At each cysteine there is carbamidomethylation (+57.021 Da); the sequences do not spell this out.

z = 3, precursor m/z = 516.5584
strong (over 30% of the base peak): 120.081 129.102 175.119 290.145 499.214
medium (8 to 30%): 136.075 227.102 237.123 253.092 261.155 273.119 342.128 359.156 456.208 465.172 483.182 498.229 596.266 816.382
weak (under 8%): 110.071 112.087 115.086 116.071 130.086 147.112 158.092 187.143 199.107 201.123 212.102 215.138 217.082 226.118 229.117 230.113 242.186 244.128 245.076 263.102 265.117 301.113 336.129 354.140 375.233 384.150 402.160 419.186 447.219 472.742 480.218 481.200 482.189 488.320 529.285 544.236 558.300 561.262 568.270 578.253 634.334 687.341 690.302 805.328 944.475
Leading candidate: DHTEIFDENGENK [0.99]
Modifications: none; Calculated mass: 1546.6536 Da; Error: -0.1 ppm; Bond coverage: 10 of 12; Protein: Aminomethyltransferase (GDCT, B7S451); Residues: 348-360; Precursor neutral mass: 1546.653 Da
Ions assigned: y1 = 147.112, y2 = 261.155, y4 = 447.219, y5 = 561.262, y6 = 690.302, y7 = 805.328, b2 = 253.092, b3 = 354.140, b4 = 483.182, b5 = 596.266, y1-H2O = 129.102, y1-NH3 = 130.086, y2-NH3 = 244.128, y5-NH3 = 544.236, b3-H2O = 336.129, b4-H2O = 465.172, b5-H2O = 578.253, a5 = 568.270, internal ENG = 301.113, Imm-H = 110.071, Imm-F = 120.081
Likely co-fragmented peptide: TYEVLKEETANPR (3+, m/z 517.26): y1 = 175.119, b2 = 265.117, y5 = 558.300, y6 = 687.341, y7 = 816.382, y8 = 944.475

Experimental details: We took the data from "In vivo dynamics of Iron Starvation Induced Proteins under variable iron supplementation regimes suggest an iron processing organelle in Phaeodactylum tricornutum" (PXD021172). The sample was sourced from Phaeodactylum tricornutum. The sample: material: cells. The digest was prepared with trypsin. Measurements were performed with Q Exactive Plus as the instrument.